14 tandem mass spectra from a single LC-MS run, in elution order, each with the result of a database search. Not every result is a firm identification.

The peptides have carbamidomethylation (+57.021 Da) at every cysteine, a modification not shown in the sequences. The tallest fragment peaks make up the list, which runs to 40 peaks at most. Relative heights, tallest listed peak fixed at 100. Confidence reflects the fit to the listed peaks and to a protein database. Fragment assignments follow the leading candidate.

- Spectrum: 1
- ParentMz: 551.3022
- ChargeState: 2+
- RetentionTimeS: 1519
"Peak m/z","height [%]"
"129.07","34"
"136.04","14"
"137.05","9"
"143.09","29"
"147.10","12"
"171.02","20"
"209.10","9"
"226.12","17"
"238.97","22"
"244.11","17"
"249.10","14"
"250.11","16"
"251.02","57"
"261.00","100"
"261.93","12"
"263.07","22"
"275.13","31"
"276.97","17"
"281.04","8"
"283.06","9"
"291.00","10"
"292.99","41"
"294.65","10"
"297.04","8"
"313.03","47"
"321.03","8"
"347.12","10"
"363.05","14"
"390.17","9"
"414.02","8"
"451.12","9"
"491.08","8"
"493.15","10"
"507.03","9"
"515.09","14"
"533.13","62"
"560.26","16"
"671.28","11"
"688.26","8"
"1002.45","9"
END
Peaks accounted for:
147.10: y1
275.13: y2
390.17: y3
560.26: y5
281.04: y5(2+)
688.26: y6
1002.45: y9
171.02: b2
414.02: b4
129.07: y1-H2O
671.28: y6-NH3
143.09: a2
Top hit: VANEQGLDKK (0.99)
Theoretical neutral mass: 1100.5826 Da; Matched intensity: 25%; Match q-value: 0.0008

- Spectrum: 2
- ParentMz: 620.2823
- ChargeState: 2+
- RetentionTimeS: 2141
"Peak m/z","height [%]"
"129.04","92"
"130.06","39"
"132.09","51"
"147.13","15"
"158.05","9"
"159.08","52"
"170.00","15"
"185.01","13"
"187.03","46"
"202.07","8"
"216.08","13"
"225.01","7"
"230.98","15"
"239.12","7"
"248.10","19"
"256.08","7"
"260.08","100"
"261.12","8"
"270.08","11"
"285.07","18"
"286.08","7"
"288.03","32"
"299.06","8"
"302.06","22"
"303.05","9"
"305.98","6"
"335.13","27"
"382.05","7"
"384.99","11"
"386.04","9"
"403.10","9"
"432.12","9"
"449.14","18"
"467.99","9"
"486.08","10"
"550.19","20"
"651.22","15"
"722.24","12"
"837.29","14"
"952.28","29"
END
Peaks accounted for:
147.13: y1
248.10: y2
335.13: y3
449.14: y4
550.19: y5
651.22: y6
722.24: y7
837.29: y8
952.28: y9
288.03: b2
403.10: b3
129.04: y1-H2O
230.98: y2-NH3
432.12: y4-NH3
270.08: b2-H2O
384.99: b3-H2O
260.08: a2
159.08: imm(W)
Top hit: TWDDATTNSTK (0.99)
Theoretical neutral mass: 1238.5415 Da; Matched intensity: 61%; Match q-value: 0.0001

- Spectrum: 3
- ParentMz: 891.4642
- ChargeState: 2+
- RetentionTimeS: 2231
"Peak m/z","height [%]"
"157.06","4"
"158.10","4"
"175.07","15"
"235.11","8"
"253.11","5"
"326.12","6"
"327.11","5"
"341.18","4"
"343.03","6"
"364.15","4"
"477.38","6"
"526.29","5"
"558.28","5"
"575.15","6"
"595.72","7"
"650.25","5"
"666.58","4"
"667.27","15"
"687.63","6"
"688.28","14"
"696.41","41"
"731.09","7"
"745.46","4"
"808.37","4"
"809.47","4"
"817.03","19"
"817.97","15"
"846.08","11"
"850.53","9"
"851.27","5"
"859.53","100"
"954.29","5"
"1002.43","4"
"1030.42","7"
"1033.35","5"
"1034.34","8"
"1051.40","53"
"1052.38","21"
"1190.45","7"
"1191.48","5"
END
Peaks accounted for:
175.07: y1
688.28: y6
954.29: y8
1051.40: y9
526.29: y9(2+)
696.41: y12(2+)
157.06: y1-H2O
158.10: y1-NH3
343.03: y3-NH3
1033.35: y9-H2O
1034.34: y9-NH3
1052.38: y9+i
Top hit: M(+15.99)KDALRPHELSQGQR (0.99)
Theoretical neutral mass: 1780.9003 Da; Matched intensity: 39%; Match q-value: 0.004

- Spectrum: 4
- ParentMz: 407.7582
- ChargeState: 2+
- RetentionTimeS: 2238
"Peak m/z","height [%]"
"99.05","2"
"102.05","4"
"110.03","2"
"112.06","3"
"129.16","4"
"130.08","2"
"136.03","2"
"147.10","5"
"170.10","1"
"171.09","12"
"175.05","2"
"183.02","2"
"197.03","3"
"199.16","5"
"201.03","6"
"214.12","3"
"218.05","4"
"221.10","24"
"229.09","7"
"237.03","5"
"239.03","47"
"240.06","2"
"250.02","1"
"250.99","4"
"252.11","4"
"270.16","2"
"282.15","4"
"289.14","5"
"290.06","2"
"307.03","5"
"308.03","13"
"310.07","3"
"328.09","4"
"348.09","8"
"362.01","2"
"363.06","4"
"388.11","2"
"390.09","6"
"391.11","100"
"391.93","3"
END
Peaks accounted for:
147.10: y1
218.05: y2
289.14: y3
199.16: b2
328.09: b3
201.03: y2-NH3
310.07: b3-H2O
171.09: a2
Top hit: VVEVVAAK (0.90)
Theoretical neutral mass: 813.4960 Da; Matched intensity: 14%; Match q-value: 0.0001

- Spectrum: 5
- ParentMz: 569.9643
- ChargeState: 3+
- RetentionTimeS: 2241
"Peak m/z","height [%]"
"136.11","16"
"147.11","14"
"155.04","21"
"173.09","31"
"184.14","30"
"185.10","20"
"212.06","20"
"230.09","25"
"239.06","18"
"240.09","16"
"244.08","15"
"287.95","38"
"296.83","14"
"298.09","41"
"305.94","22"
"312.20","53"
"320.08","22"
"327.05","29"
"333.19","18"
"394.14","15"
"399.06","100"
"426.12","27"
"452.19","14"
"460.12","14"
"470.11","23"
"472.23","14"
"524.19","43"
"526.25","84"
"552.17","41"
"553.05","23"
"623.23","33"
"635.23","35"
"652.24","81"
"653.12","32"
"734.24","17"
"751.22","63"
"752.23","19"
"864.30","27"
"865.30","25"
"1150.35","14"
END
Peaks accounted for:
147.11: y1
333.19: y3
652.24: y5
751.22: y6
864.30: y7
734.24: y6-NH3
426.12: b4-H2O
470.11: b9-H2O(2+)
173.09: a2
327.05: y8(3+) or y5(2+)
472.23: y4-NH3 or b13-H2O(3+)
136.11: imm(Y)
653.12: y5+i
752.23: y6+i
Top hit: VTKDDNGNLVYRGEK (0.90)
Theoretical neutral mass: 1706.8588 Da; Matched intensity: 34%; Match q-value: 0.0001

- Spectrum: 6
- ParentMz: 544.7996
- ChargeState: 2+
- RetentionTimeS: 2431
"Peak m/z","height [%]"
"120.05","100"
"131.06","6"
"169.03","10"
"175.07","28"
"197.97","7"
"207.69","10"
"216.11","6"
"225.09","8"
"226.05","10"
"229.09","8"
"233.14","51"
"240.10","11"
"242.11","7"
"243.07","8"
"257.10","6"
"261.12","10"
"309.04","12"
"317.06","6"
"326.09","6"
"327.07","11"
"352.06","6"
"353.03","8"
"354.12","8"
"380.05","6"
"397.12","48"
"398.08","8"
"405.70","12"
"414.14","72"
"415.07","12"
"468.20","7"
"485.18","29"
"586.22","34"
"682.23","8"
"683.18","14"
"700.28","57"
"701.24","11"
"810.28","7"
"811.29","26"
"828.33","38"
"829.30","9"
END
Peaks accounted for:
175.07: y1
317.06: y3
414.14: y4
586.22: y6
700.28: y7
828.33: y8
261.12: b2
229.09: y2-NH3
397.12: y4-NH3
468.20: y5-NH3
682.23: y7-H2O
683.18: y7-NH3
810.28: y8-H2O
811.29: y8-NH3
405.70: y8-H2O(2+)
233.14: a2
485.18: y5 or b4-H2O
398.08: y4-NH3+i
415.07: y4+i
701.24: y7+i
829.30: y8+i
Top hit: FLQNTAPAAR (0.99)
Theoretical neutral mass: 1087.5774 Da; Matched intensity: 67%; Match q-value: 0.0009

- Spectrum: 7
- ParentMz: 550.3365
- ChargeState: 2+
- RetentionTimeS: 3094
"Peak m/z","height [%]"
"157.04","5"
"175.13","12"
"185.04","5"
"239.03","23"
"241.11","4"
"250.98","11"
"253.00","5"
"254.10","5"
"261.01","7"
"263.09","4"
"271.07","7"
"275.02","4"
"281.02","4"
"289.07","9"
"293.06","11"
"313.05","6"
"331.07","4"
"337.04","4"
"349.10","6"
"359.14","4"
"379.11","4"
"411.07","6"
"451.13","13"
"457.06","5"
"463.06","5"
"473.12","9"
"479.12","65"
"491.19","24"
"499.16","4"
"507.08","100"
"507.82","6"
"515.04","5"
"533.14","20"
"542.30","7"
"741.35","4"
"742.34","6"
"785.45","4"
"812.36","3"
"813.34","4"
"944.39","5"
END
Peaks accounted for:
175.13: y1
331.07: y2
157.04: y1-H2O
Top hit: GTIAIEAIRR (0.55)

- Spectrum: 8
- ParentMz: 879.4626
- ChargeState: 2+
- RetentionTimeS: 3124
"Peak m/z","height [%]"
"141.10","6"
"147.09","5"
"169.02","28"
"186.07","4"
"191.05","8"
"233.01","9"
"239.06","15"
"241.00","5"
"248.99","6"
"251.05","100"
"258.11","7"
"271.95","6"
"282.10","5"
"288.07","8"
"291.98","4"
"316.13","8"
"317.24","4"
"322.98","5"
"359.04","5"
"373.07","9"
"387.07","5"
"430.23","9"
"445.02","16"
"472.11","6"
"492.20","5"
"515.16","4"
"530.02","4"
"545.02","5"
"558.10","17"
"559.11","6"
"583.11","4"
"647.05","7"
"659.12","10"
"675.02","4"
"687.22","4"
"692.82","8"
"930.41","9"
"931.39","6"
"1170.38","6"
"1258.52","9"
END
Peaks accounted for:
147.09: y1
373.07: y3
659.12: y6
930.41: y9
1258.52: y12
282.10: b3
258.11: y2-H2O
472.11: a5
931.39: y9+i
Top hit: ALPAFAQEPSSASKPEK (0.90)
Theoretical neutral mass: 1756.8996 Da; Matched intensity: 16%; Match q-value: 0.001

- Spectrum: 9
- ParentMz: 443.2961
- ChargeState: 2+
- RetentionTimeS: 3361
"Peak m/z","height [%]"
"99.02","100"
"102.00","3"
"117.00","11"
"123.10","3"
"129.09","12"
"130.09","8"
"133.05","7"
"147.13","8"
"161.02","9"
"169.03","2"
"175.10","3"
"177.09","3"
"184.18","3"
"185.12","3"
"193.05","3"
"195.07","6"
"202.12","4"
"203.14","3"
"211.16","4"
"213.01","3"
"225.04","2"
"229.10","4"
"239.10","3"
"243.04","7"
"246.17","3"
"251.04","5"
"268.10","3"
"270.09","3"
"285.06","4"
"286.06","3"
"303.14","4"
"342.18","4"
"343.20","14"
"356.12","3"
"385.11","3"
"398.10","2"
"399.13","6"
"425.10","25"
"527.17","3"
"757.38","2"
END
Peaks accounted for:
147.13: y1
246.17: y2
757.38: y7
285.06: b3
398.10: b4
527.17: b5
129.09: y1-H2O
229.10: y2-NH3
169.03: b2-NH3
268.10: b3-NH3
Top hit: KGVLELVK (0.90)
Theoretical neutral mass: 884.5695 Da; Matched intensity: 15%; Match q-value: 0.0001

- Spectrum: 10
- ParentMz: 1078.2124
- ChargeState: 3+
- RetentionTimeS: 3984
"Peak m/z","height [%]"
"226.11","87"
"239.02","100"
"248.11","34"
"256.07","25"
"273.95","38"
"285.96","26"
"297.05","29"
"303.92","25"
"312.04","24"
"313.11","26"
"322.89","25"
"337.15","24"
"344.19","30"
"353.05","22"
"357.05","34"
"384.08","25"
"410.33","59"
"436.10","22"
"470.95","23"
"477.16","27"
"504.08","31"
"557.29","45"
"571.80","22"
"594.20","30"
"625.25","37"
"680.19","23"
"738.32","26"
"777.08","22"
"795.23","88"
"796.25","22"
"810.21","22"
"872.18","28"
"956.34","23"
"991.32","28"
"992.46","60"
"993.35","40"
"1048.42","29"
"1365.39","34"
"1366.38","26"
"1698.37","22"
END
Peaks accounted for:
248.11: y2
436.10: y4
594.20: y6
738.32: y8
795.23: y9
991.32: y11
1365.39: y15
297.05: b6(2+)
226.11: b3-H2O
777.08: b8 or y9-H2O
796.25: y9+i
1366.38: y15+i
Top hit: AATTTFLAPQPSPQASGQISGETPVGSGGTSTTK (0.60)

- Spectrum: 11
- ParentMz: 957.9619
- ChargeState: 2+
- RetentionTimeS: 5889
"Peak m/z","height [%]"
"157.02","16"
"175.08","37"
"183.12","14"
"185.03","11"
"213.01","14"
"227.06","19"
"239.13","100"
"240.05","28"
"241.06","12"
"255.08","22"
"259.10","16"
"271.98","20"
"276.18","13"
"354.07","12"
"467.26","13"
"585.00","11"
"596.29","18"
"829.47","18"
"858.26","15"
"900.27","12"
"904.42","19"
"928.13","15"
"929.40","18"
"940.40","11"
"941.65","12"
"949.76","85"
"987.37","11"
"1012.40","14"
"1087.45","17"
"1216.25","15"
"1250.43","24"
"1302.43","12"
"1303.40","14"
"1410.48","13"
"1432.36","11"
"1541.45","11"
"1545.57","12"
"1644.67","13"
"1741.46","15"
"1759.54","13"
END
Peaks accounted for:
175.08: y1
276.18: y2
900.27: y7
987.37: y8
1302.43: y11
271.98: b2
829.47: b7
157.02: y1-H2O
259.10: y2-NH3
255.08: b2-NH3
354.07: b3-NH3
467.26: b4-NH3
596.29: b5-NH3
949.76: prec-NH3(2+)
Top hit: RDVIESEVSYACMVTR (0.90)
Theoretical neutral mass: 1913.8975 Da; Matched intensity: 39%; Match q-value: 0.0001

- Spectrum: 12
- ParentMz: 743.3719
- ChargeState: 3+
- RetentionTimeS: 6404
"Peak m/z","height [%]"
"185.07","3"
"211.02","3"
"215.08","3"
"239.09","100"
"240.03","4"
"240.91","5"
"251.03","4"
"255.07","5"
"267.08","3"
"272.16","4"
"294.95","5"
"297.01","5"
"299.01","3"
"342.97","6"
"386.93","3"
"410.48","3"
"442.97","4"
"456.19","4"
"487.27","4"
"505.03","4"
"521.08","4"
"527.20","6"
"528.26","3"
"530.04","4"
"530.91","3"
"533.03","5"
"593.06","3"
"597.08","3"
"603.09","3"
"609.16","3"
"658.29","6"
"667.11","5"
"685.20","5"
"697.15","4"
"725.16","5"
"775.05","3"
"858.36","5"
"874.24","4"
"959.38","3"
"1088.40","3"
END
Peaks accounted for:
272.16: y2
456.19: y4
527.20: y5
658.29: y6
858.36: y8
959.38: y9
255.07: y2-NH3
1088.40: b10-H2O
Top hit: (+42.01)-ARM(+15.99)GDFGVVDYTSLMALAPR (0.90)
Theoretical neutral mass: 2227.0766 Da; Matched intensity: 14%; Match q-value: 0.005

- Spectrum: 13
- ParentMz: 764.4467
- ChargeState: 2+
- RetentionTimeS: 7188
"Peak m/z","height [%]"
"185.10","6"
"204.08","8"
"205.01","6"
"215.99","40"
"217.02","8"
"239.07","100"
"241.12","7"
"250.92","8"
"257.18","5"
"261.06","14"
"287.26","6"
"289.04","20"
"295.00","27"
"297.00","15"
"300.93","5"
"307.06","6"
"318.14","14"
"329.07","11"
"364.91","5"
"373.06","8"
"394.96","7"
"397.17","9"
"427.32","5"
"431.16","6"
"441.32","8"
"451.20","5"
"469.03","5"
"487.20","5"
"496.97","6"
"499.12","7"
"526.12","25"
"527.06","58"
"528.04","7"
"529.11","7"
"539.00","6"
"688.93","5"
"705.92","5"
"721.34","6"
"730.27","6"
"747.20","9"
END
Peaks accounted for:
204.08: y2
318.14: y3
431.16: y4
730.27: y7
215.99: b2
329.07: b3
Top hit: TNILENLSLVINGK (0.90)
Theoretical neutral mass: 1526.8668 Da; Matched intensity: 17%; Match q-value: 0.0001

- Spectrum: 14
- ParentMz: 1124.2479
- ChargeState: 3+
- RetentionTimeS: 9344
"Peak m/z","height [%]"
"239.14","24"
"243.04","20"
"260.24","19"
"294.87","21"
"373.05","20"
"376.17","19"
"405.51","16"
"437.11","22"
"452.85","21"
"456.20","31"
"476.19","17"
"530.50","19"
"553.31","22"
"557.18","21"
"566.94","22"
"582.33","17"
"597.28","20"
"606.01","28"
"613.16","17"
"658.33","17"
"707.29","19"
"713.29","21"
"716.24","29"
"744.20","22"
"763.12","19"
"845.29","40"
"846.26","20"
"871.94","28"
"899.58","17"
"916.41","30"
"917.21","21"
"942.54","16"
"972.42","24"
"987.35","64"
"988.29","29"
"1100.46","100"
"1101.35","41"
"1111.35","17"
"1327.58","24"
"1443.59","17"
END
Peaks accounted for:
376.17: y3
716.24: y6
845.29: y7
916.41: y8
987.35: y9
1100.46: y10
1327.58: y12
972.42: b9
899.58: y16(2+) or b17-H2O(2+)
846.26: y7+i
988.29: y9+i
1101.35: y10+i
Top hit: SATFSVTYDQTATTVELLDNIIAAEQIVNSR (0.90)
Theoretical neutral mass: 3369.6940 Da; Matched intensity: 43%; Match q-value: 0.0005

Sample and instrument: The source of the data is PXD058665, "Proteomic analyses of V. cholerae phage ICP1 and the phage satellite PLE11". Species listed for the study: Vibrio cholerae O1 biovar El Tor str. N16961 and Vibrio phage ICP1_2006_E. Experimental condition: strain: ICP1_2006_Dha_E deltaCRISPR deltacas2-3; material: purified ICP1 virions; genotype: PLE-negative host; treatment: infection with ICP1_2006_Dha_E deltaCRISPR deltacas2-3 at MOI 2.5. Peptides were generated by digestion with trypsin. Run on Orbitrap Fusion Lumos, fragmented with HCD. Expect fragment mass errors of up to 0.5 m/z.